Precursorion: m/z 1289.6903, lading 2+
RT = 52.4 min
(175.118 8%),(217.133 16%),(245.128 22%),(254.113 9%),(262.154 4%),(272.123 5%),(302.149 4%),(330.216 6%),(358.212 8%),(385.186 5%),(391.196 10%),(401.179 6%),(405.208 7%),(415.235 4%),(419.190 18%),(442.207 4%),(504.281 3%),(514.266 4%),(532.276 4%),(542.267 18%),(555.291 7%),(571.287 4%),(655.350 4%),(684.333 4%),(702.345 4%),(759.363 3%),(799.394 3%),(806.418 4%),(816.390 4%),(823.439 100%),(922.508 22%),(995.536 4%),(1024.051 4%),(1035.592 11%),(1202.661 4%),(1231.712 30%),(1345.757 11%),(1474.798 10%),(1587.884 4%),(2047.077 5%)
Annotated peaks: y1 175.118; y3 405.208; y4 542.267; y5 655.350; y7 823.439; y8 922.508; y9 1035.592; y11 1231.712; y12 1345.757; y13 1474.798; y14 1587.884; y18 2+ 995.536; y19 2047.077; y19 2+ 1024.051; y22 2+ 1202.661; b3 272.123; b4 419.190; b5 532.276; y7-NH3 806.418; b3-H2O 254.113; b4-H2O 401.179; b5-H2O 514.266; b6-H2O 571.287; a4 391.196; a5 504.281; int. PF-CO 217.133; int. PF 245.128; int. GPF 302.149; int. PFI 358.212; int. PFIG 415.235
Shortlist:
* SSPFIGPFGTIENPVLVPAIHTER (prob. 99%)
Modifications: none; Molecular formula: C119H184N30O34; Theoretical neutral mass: 2577.3591 Da; Precursor error: +2.7 ppm; Cleavages seen: 16 of 23; Observed mass: 2577.366 Da; Residues whose order the peaks leave open: P7-T10, P14-V15, P18-A19, T22-E23

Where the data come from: Material from Prorocentrum donghaiense was analysed. Conditions of this sample: material: cells (field phytoplankton); setting: coastal sea, dinoflagellate bloom area; extract: tryptic peptides, high-pH reversed-phase fraction. Peptides were generated by digestion with trypsin. How were the spectra acquired? On Q Exactive HF, using HCD.